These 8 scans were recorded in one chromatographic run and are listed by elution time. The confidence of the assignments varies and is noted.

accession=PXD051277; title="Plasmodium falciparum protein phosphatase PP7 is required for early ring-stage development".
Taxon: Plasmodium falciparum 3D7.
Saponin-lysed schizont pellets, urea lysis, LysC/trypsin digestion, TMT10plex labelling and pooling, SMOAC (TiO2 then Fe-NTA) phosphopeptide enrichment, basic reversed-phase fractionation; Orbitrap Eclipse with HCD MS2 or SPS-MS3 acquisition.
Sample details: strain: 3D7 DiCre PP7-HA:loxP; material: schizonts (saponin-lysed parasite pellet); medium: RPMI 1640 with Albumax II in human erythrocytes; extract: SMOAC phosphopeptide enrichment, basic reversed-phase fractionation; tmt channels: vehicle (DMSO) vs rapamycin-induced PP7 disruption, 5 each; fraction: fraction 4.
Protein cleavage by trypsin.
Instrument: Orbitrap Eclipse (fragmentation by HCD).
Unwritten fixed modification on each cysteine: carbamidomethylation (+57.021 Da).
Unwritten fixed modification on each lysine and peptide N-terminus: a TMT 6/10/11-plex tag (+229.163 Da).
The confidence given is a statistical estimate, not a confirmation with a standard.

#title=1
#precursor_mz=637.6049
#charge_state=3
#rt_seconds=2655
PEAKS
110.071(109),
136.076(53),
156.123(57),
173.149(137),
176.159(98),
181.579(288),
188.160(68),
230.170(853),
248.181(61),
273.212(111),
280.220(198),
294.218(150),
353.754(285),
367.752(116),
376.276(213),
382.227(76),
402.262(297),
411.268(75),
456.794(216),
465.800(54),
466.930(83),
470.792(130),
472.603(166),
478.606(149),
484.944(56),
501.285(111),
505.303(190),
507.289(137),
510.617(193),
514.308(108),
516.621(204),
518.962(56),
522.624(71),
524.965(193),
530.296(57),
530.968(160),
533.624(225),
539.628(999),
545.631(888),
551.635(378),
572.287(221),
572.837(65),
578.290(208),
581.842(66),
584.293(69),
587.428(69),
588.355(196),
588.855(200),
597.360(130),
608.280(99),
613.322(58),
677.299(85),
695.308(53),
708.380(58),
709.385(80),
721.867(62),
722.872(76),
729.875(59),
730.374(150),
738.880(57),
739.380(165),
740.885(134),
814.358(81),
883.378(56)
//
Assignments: nothing assigned
ID: unassigned

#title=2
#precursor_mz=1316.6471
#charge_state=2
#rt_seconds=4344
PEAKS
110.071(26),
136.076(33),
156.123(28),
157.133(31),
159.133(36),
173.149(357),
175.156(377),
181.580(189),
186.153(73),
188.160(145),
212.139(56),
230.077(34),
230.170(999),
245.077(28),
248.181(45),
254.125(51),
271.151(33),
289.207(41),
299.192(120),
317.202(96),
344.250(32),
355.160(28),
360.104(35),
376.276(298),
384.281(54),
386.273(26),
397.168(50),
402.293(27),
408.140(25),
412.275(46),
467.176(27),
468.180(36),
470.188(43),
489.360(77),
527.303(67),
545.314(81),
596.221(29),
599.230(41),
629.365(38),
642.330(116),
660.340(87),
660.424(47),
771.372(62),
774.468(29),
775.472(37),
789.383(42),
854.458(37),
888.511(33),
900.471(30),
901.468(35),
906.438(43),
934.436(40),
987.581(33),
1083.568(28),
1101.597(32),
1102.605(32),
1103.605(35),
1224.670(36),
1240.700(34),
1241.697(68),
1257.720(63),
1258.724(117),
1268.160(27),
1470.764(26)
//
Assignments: 136.076 [imm(Y)], 230.170 [intact tag], 360.104 [DDE internal], 376.276 [y_1], 397.168 [b_1], 408.140 [DEY internal], 412.275 [b_2-H3PO4], 489.360 [y_2], 527.303 [b_3-H3PO4], 629.365 [y_9^2+], 642.330 [b_4-H3PO4], 660.424 [y_4], 771.372 [b_5-H3PO4], 774.468 [y_5], 775.472 [y_5 isotope], 888.511 [y_6], 934.436 [b_6-H3PO4], 987.581 [y_7], 1240.700 [y_9-NH3], 1241.697 [y_9-NH3 isotope], 1257.720 [y_9], 1258.724 [y_9 isotope]
ID: S[+79.9663]IDDEYINDNRVNNGNIK at M+1 (85%) or SIDDEY[+79.9663]INDNRVNNGNIK at M+1 (15%)
Positional isomers that this scan does not fully resolve.
Elemental formula: C102[13C]8H178N29[15N]2O41P | From protein: U3 small nucleolar RNA-associated protein 21, putative (PF3D7_1357700, A0A5K1K903) | Organism: Plasmodium falciparum | Residues the ladder does not order: I2-D9, N10-R11, G15-N16

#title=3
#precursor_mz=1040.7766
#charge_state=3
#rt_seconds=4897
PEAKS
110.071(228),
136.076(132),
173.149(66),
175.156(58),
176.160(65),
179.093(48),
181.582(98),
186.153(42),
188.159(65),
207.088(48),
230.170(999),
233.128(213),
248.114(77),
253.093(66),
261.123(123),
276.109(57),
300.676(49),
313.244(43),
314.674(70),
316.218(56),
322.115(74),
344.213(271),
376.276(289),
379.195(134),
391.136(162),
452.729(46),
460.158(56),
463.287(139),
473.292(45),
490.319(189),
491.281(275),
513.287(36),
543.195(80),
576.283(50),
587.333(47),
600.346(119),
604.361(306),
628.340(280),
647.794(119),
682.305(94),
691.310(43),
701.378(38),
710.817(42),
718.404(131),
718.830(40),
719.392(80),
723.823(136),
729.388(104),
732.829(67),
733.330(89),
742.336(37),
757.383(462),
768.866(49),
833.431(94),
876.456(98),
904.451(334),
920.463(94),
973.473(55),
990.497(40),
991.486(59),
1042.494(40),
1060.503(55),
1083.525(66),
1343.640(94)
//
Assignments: 110.071 [imm(H)], 136.076 [imm(Y)], 230.170 [intact tag], 233.128 [PY-CO internal], 253.093 [HD internal], 261.123 [PY internal], 314.674 [b_3^2+], 316.218 [a_1], 344.213 [b_1], 376.276 [y_1], 379.195 [b_4^2+], 452.729 [b_5^2+], 463.287 [a_2], 473.292 [y_2-NH3], 490.319 [y_2], 491.281 [b_2], 587.333 [y_3-NH3], 600.346 [a_3], 604.361 [y_3], 628.340 [b_3], 701.378 [y_4-NH3], 718.404 [y_4], 729.388 [a_4], 757.383 [b_4], 833.431 [y_5], 876.456 [a_5], 904.451 [b_5], 920.463 [y_6], 973.473 [b_6-H2O], 991.486 [b_6], 1060.503 [b_7-H3PO4], 1083.525 [y_7], 1343.640 [y_9]
ID: NFHEFSS[+79.9663]HDS[+79.9663]TVPYYSN[+0.9840]NNNK (65%) or NFHEFSS[+79.9663]HDS[+79.9663]TVPYYSNN[+0.9840]NNK (20%)
From protein: Clathrin heavy chain (PF3D7_1219100, Q8I5L6) | Organism: Plasmodium falciparum

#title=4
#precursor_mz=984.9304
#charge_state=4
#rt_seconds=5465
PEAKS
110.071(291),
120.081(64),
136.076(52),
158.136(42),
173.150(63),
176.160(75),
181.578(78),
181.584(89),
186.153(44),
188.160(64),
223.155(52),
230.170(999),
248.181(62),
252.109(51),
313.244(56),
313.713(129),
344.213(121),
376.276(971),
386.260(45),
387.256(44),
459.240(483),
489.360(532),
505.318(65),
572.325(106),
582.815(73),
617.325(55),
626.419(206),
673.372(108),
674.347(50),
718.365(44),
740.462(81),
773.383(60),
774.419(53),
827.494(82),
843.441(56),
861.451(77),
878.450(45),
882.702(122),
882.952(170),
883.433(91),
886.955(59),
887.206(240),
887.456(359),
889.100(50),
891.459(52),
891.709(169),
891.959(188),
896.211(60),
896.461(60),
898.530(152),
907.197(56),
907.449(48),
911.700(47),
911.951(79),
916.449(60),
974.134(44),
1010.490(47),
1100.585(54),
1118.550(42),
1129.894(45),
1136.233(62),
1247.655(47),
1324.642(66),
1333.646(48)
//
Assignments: 110.071 [imm(H)], 120.081 [imm(F)], 230.170 [intact tag], 252.109 [NH internal], 313.713 [y_3^2+], 344.213 [b_1], 376.276 [y_1], 459.240 [b_2], 489.360 [y_2], 572.325 [b_3], 582.815 [b_8^2+], 617.325 [b_9-H3PO4^2+], 626.419 [y_3], 673.372 [b_4], 674.347 [b_10-H3PO4^2+], 740.462 [y_4], 774.419 [b_5], 827.494 [y_5], 843.441 [b_6-H2O], 861.451 [b_6], 898.530 [y_6], 1100.585 [y_8], 1247.655 [y_9]
ID: NDITTSFRS[+79.9663]NS[+79.9663]EKS[+79.9663]S[+79.9663]QEFSDASNHIK (90%)
Elemental formula: C145[13C]12H253N40[15N]3O66P4 | Error: -2.6 ppm | From protein: Multidrug resistance protein 2 (PF3D7_1447900, Q8IKZ6) | Organism: Plasmodium falciparum | Residues the ladder does not order: F7-R8, S9-E17, S19-D20

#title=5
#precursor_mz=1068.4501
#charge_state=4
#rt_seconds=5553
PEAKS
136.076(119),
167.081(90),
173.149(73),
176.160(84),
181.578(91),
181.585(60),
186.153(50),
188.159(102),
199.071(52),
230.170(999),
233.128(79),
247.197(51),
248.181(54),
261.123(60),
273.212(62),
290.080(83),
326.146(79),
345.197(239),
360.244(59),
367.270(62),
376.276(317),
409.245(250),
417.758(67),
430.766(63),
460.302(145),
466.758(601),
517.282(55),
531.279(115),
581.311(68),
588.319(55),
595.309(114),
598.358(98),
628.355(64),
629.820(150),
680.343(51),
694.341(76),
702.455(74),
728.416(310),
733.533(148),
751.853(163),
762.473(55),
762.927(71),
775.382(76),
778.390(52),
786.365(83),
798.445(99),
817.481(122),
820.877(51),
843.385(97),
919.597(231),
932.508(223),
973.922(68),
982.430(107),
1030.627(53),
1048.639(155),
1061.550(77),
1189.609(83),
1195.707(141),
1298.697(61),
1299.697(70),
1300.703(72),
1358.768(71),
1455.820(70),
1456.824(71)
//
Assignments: 136.076 [imm(Y)], 230.170 [intact tag], 233.128 [PY-CO internal], 261.123 [PY internal], 290.080 [EC internal], 345.197 [b_1], 367.270 [y_2^2+], 376.276 [y_1], 409.245 [b_3^2+], 460.302 [y_4^2+], 466.758 [b_4^2+], 531.279 [b_5^2+], 588.319 [KDD internal], 595.309 [b_6^2+], 598.358 [y_6^2+], 629.820 [b_7-H3PO4^2+], 694.341 [b_8-H3PO4^2+], 702.455 [b_2], 728.416 [y_8^2+], 733.533 [y_2], 751.853 [b_9-H3PO4^2+], 762.927 [y_9-H3PO4^2+], 798.445 [y_10-H3PO4^2+], 817.481 [b_3], 919.597 [y_4], 932.508 [b_4], 1030.627 [y_5-H2O], 1048.639 [y_5], 1061.550 [b_5], 1189.609 [b_6], 1195.707 [y_6], 1358.768 [y_7], 1455.820 [y_8], 1456.824 [y_8 isotope]
ID: DKDDEQS[+79.9663]EDS[+79.9663]NYDECEAS[+79.9663]PYFEGEKK (55%) or DKDDEQS[+79.9663]EDSNY[+79.9663]DECEAS[+79.9663]PYFEGEKK (45%)
Positional isomers that this scan does not fully resolve.
From protein: EF-hand calcium-binding domain-containing protein, putative (PF3D7_1025000, Q8IJF4) | Organism: Plasmodium falciparum

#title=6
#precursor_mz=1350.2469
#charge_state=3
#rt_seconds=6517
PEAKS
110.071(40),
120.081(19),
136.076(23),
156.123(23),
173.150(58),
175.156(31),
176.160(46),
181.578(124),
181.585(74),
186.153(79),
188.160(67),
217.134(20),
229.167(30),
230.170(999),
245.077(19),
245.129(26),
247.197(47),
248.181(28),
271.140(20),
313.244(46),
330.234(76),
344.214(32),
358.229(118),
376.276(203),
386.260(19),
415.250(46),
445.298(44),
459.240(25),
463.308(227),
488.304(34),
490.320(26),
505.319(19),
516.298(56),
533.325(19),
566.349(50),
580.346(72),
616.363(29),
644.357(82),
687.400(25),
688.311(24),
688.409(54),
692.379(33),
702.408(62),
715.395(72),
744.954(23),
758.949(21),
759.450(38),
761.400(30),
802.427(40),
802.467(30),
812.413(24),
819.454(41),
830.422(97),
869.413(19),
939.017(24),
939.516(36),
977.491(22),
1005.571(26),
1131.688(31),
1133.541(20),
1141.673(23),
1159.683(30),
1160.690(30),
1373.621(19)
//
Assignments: 120.081 [imm(F)], 230.170 [intact tag], 330.234 [a_1], 358.229 [b_1], 376.276 [y_1], 415.250 [b_2], 445.298 [y_2-H2O], 463.308 [y_2], 488.304 [a_3], 516.298 [b_3], 580.346 [b_7^2+], 616.363 [a_4], 644.357 [b_4], 687.400 [a_5], 692.379 [y_4], 702.408 [b_9^2+], 715.395 [b_5], 758.949 [b_10^2+], 759.450 [b_10^2+ isotope], 761.400 [y_5-H3PO4], 802.427 [b_6], 802.467 [b_11^2+], 939.017 [b_14^2+], 939.516 [b_14^2+ isotope], 1131.688 [a_7], 1141.673 [b_7-H2O], 1159.683 [b_7], 1160.690 [b_7 isotope]
ID: QGTQASKPFLSSADNEEDEES[+79.9663]S[+79.9663]FSS[+79.9663]NDSK (35%) or QGTQASKPFLSSADNEEDEES[+79.9663]SFS[+79.9663]S[+79.9663]NDSK (25%) or QGTQASKPFLSSADNEEDEESS[+79.9663]FS[+79.9663]S[+79.9663]NDSK (25%) or QGTQASKPFLSSADNEEDEES[+79.9663]S[+79.9663]FS[+79.9663]SNDSK (5%)
Positional isomers that this scan does not fully resolve.
From protein: Glideosome-associated protein 40, putative (PF3D7_0515700, Q8I3V1) | Organism: Plasmodium falciparum

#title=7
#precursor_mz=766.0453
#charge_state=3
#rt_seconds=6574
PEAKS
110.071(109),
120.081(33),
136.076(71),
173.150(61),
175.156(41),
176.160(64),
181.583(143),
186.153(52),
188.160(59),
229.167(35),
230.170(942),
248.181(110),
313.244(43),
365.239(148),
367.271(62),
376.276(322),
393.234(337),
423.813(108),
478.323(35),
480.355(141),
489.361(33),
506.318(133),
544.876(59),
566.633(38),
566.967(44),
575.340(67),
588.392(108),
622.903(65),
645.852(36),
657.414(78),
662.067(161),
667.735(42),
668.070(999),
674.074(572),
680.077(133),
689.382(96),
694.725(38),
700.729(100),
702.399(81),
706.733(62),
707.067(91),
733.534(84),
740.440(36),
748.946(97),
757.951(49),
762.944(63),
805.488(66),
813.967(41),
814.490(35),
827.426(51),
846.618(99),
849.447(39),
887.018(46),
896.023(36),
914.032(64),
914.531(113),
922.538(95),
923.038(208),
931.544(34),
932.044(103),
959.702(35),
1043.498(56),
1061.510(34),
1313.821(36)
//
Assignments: 136.076 [imm(Y)], 230.170 [intact tag], 365.239 [a_1], 367.271 [y_2^2+], 376.276 [y_1], 393.234 [b_1], 423.813 [y_3^2+], 478.323 [a_2], 480.355 [y_4^2+], 506.318 [b_2], 544.876 [y_5^2+], 575.340 [b_3-H3PO4], 588.392 [y_6^2+], 622.903 [y_7-H3PO4^2+], 689.382 [b_4-H3PO4], 733.534 [y_2], 846.618 [y_3], 959.702 [y_4]
ID: YIS[+79.9663]NS[+79.9663]S[+79.9663]SEILKK (85%) or YIS[+79.9663]NS[+79.9663]SS[+79.9663]EILKK (10%)
Positional isomers that this scan does not fully resolve.
Elemental formula: C84[13C]12H164N18[15N]3O36P3 | Error: -1.5 ppm | From protein: Uncharacterized protein (PF3D7_1364400, A0A5K1K8L4) | Organism: Plasmodium falciparum | Residues the ladder does not order: S3-S6

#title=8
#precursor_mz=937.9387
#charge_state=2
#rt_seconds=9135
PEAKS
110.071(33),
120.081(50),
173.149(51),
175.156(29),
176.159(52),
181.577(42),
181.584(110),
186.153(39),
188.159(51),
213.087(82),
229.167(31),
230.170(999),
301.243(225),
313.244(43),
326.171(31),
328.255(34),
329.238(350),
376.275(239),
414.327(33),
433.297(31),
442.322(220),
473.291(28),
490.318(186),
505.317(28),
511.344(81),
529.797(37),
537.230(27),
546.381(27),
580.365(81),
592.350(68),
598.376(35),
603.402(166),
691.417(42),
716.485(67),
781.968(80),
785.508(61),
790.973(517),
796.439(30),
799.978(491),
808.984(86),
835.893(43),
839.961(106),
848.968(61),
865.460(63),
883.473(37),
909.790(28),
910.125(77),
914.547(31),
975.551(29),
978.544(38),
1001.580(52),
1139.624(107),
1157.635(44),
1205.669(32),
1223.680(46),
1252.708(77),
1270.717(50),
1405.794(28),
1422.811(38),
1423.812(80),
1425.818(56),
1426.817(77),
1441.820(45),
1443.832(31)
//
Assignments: 230.170 [intact tag], 301.243 [a_1], 329.238 [b_1], 376.275 [y_1], 414.327 [a_2], 442.322 [b_2], 473.291 [y_2-NH3], 490.318 [y_2], 511.344 [b_3-H3PO4], 603.402 [y_3], 716.485 [y_4], 785.508 [y_5-H3PO4], 914.547 [y_6-H3PO4], 1001.580 [y_7-H3PO4]
ID: VLS[+79.9663]S[+79.9663]SES[+79.9663]ILNK (45%) or VLS[+79.9663]SS[+79.9663]ES[+79.9663]ILNK (45%) or VLSS[+79.9663]S[+79.9663]ES[+79.9663]ILNK (5%)
Positional isomers that this scan does not fully resolve.
From protein: Serine esterase, putative (PF3D7_1116100, C6S3F2) | Organism: Plasmodium falciparum